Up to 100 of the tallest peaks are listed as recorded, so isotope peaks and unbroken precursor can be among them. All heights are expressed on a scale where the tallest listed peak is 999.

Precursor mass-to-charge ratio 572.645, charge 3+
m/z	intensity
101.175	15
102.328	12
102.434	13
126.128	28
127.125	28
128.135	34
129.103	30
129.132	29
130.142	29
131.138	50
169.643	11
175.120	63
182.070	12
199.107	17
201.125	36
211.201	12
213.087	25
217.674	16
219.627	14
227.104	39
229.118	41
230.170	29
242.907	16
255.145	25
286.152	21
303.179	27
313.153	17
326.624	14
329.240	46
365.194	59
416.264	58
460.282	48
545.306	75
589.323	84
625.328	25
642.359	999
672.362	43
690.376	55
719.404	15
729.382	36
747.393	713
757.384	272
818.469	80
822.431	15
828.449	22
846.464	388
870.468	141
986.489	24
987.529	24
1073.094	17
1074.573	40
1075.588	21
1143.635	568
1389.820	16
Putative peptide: [TMT6plex]-VMETGVIDPEIQR
Match confidence: almost certain
Modified residues: a TMT 6/10/11-plex tag on the N-terminus; Calculated mass: 1714.9127 Da; Explained intensity: 79%; Neutral mass: 1714.913 Da; Order not shown by the fragments: none
Annotated peaks:
m/z 175.120: y1
m/z 303.179: y2
m/z 416.264: y3
m/z 545.306: y4
m/z 642.359: y5
m/z 757.384: y6
m/z 870.468: y7
m/z 329.240: b1
m/z 460.282: b2
m/z 589.323: b3
m/z 690.376: b4
m/z 747.393: b5
m/z 846.464: b6
m/z 1074.573: b8
m/z 286.152: y2-17
m/z 625.328: y5-17
m/z 672.362: b4-18
m/z 729.382: b5-18
m/z 828.449: b6-18
m/z 719.404: a5
m/z 818.469: a6
m/z 199.107: PE-28 internal
m/z 201.125: ID-28 internal
m/z 213.087: DP internal
m/z 227.104: PE internal
m/z 229.118: ID internal
m/z 230.170: intact tag
m/z 126.128: reporter ion
m/z 127.125: reporter ion
m/z 128.135: reporter ion
m/z 129.132: reporter ion
m/z 130.142: reporter ion
m/z 131.138: reporter ion

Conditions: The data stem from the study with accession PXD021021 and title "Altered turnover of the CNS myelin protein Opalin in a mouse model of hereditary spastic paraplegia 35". The specimen is from Mus musculus. Digestion was done with trypsin. Instrument used: LTQ Orbitrap Velos. Multiply charged fragments may be listed at their singly charged m/z, since the data were charge-deconvoluted.